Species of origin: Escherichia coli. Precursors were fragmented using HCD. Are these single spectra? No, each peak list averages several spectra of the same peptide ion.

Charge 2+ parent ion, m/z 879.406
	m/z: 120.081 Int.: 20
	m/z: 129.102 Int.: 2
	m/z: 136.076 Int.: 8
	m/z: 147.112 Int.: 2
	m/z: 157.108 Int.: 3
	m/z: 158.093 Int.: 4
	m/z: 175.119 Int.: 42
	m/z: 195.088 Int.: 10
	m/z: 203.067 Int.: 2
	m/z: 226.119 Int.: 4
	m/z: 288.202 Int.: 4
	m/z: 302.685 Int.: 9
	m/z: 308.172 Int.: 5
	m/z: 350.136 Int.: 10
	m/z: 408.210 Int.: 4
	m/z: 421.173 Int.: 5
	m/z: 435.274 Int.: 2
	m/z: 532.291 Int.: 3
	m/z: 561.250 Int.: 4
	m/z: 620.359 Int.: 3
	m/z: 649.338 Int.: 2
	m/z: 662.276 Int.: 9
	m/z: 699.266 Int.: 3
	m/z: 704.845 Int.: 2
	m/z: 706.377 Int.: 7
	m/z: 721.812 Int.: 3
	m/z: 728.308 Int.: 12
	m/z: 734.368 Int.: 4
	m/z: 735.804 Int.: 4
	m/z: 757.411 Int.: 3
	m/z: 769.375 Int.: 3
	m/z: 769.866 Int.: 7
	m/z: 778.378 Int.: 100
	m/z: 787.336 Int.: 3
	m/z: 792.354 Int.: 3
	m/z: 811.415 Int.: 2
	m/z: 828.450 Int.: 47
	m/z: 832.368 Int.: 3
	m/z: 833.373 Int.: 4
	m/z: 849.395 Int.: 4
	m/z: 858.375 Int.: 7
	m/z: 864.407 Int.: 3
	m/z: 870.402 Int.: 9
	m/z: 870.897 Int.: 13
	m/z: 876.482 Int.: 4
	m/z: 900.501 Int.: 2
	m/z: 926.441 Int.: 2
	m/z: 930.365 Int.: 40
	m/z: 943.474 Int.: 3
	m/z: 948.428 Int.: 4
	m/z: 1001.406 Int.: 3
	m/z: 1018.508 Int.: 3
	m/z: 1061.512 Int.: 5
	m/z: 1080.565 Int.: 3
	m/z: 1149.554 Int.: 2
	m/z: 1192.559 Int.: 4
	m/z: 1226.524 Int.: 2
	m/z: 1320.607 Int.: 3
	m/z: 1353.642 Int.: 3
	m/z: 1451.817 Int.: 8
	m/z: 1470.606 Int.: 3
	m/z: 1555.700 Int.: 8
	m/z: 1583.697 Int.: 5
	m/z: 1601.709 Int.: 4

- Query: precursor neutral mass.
  1756.797 Da [(m/z − 1.00728) × 2].

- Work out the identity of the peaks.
  120.08 = immonium F; 157.11 = y_1-H2O; 158.09 = y_1-NH3; 175.12 = y_1; 203.07 = b_2; 288.20 = y_2; 350.14 = b_3; 421.17 = b_4; 435.27 = y_3; 532.29 = y_4-NH3; 620.36 = y_5; 662.28 = b_12(2+); 704.85 = y_12(2+); 735.80 = b_13(2+); 757.41 = y_6; 769.38 = y_13-H2O(2+); 769.87 = y_13-NH3(2+); 778.38 = y_13(2+); 792.35 = b_14(2+); 811.42 = y_7-NH3; 828.45 = y_7; 870.40 = precursor-H2O(2+); 870.90 = precursor-NH3(2+); 930.37 = b_8; 948.43 = y_8-NH3; 1001.41 = b_9; 1061.51 = y_9-NH3; 1192.56 = y_10-NH3; 1320.61 = y_11-NH3; 1470.61 = b_13; 1555.70 = a_14; 1583.70 = b_14

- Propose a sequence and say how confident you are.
  SDFAQMLDAHANFLR with a sodium ion in place of a proton (+21.982 Da) (unlocalised)
Probability: 0.99

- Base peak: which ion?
  It is y_13(2+) at m/z 778.378: the last 13 residues (FAQMLDAHANFLR), charge 2+.

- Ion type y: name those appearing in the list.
  y1, y2, y3, y5, y6, y7, y12 and y13.